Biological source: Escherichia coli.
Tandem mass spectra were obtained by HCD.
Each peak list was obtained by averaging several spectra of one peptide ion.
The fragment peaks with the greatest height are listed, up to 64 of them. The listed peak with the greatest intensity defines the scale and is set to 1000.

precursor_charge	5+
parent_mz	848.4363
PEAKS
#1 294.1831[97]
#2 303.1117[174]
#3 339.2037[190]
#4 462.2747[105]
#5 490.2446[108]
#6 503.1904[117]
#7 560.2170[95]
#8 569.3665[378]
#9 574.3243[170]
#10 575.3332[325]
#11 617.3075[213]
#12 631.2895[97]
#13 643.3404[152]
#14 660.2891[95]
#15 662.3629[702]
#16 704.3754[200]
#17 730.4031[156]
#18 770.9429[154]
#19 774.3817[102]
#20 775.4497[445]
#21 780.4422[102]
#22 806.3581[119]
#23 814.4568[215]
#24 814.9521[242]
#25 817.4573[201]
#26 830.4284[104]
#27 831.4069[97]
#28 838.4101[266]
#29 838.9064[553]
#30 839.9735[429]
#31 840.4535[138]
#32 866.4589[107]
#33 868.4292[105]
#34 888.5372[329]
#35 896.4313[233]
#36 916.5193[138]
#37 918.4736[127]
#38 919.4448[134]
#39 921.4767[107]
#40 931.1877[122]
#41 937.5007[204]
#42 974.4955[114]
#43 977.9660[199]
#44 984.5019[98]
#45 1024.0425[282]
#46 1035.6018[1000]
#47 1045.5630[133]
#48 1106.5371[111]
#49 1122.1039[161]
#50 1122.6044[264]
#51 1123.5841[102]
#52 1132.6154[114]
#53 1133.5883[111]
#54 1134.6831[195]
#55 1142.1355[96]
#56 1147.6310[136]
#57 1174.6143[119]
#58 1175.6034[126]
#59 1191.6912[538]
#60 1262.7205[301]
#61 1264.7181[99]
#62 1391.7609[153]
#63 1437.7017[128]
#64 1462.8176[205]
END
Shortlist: {"E(-18.01)QLEKEGINC(+57.02)NLTLLFSFAQARAC(+57.02)AEAGVFLISPFVGR": "90%"}
Mods: cyclisation to pyroglutamate on E1, carbamidomethylation on C10 and carbamidomethylation on C24 | Molecular formula: C190H297N51O55S2 | Calculated monoisotopic mass: 4237.1453 Da | Matched intensity: 40% | Protein: Transaldolase B (talB, P0A870) | Stretches of unproven order: E1-C24, P34-R38
Ion assignments: y9 at 1035.6018; y6 at 662.3629; y16-17^2 at 838.9064; y11 at 1191.6912; y7 at 775.4497; y8 at 888.5372; y5 at 575.3332; y12 at 1262.7205; y14 at 1462.8176; b17-17^2 at 977.9660; y10 at 1134.6831; internal AC(+57.02)A at 303.1117; y13 at 1391.7609